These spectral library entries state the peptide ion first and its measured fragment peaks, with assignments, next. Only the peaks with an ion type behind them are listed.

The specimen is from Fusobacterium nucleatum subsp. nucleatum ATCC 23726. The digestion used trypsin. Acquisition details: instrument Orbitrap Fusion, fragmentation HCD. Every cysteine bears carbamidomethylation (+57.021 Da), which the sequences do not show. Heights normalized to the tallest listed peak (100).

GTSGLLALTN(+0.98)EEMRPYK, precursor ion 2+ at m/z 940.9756
157.133 : 14 = int(LA-CO)
185.128 : 23 = int(LA)
227.175 : 17 = int(LL)
258.145 : 28 = int(SGL)
285.120 : 18 = b(4)-H2O
298.213 : 20 = int(LLA)
388.219 : 28 = a(5)
398.204 : 36 = b(5)-H2O
416.215 : 17 = b(5)
511.288 : 21 = b(6)-H2O
582.326 : 20 = b(7)-H2O
600.336 : 15 = b(7)
694.375 : 41 = y(5)
823.414 : 20 = y(6)
952.458 : 89 = y(7)
1067.484 : 72 = y(8)
1168.533 : 100 = y(9)
1281.617 : 63 = y(10)
1352.654 : 85 = y(11)
1465.740 : 43 = y(12)
Est. probability: 99%